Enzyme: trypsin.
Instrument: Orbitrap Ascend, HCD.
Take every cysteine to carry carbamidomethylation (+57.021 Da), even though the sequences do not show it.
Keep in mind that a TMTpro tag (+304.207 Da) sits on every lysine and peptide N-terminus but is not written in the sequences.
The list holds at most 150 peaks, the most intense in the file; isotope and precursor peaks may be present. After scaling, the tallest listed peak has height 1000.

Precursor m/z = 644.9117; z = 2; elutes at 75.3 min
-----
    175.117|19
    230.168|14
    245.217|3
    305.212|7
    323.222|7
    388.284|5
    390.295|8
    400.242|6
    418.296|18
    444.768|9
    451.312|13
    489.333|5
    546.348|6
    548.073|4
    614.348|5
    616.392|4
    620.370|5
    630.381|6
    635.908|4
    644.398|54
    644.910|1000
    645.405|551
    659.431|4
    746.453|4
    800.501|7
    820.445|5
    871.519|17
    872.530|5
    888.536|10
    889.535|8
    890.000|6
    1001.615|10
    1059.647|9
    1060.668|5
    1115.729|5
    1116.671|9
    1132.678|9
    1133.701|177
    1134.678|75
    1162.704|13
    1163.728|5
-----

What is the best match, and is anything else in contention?
* LAGLSAALLR [firm]

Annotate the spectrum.
- y1, 175.117
- y6, 630.381
- y8, 800.501
- y9, 871.519
- b1, 418.296
- b2, 489.333
- b3, 546.348
- b4, 659.431
- b5, 746.453
- b7, 888.536
- b8, 1001.615
- a1, 390.295
- precursor-18(2+), 635.908
- precursor(2+), 644.910
- cleaved tag, 305.212
- y9 13C, 872.530
- b7 13C, 889.535

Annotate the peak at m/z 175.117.
The ion y1 accounts for m/z 175.117: the last residue (R), charge 1+.

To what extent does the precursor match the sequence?
From the calculated m/z, 644.9172, an error of -8.6 ppm follows.

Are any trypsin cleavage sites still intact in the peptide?
The peptide contains none.